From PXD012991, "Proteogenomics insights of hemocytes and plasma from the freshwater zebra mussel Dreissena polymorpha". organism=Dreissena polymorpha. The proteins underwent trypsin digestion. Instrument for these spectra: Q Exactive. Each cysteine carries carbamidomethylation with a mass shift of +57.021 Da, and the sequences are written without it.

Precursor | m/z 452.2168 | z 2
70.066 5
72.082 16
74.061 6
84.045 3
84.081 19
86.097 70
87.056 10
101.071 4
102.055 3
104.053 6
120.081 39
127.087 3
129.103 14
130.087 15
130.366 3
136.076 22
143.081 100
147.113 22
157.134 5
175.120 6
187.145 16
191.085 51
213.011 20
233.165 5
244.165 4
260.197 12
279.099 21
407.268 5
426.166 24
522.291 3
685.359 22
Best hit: SMYDFLK, very strong
Molecular formula: C42H62N8O12S; Precursor error: -1.9 ppm; Intensity explained: 62%; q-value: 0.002
Interpreted peaks: 147.113 is y1+, 260.197 is y2+, 407.268 is y3+, 522.291 is y4+, 685.359 is y5+, 129.103 is y1-H2O+, 130.087 is y1-NH3+, 191.085 is a2+, 279.099 is int(YD), 426.166 is int(YDF), 84.081 is imm(K-NH3), 86.097 is imm(L/I), 104.053 is imm(M), 120.081 is imm(F), 136.076 is imm(Y)